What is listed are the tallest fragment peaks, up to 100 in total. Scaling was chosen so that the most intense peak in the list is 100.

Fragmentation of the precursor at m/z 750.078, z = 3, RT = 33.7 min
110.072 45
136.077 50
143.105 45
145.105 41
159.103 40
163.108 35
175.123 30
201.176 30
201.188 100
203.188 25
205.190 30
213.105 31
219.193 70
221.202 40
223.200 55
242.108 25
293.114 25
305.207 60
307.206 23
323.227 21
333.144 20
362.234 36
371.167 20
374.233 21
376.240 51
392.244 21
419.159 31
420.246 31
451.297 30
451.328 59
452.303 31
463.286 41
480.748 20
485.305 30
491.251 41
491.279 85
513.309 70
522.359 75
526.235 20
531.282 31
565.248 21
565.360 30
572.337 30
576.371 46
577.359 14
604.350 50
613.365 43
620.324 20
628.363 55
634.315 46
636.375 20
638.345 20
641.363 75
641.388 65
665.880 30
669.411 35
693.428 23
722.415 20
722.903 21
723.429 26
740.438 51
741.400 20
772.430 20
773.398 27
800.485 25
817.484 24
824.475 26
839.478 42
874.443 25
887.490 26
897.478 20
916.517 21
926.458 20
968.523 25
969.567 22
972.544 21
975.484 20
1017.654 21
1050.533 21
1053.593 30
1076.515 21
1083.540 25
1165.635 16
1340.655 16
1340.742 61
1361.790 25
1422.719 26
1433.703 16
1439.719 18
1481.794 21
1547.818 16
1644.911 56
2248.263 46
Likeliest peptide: [+304.2054]-GEIPWSQELRPEAK[+304.2054], 0.90
Molecular formula: C87[13C]14H162N26[15N]2O29 | Monoisotopic mass: 2247.2473 Da | Share of listed intensity explained: 19% | Bond coverage: 8 of 13 | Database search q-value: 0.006 | From protein: 3-phosphoinositide-dependent protein kinase 1 (PDPK1, A0ABI7WKV8) | Neutral mass: 2247.212 Da
Assigned peaks:
451.328  y1 +K[+304.2054]
522.359  y2 +A
1017.654  y6
1361.790  y9 +SQE
1547.818  y10 +W
1644.911  y11 +P
362.234  b1 +[+304.2054]-G
491.279  b2 +E
604.350  b3 +I
887.490  b5 +PW
463.286  a2
576.371  a3
2248.263  p

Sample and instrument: Source organism: Felis catus. Experimental condition: time: 7 days post-infection. Peptides were produced with trypsin as the protease. Instrument = TripleTOF 5600.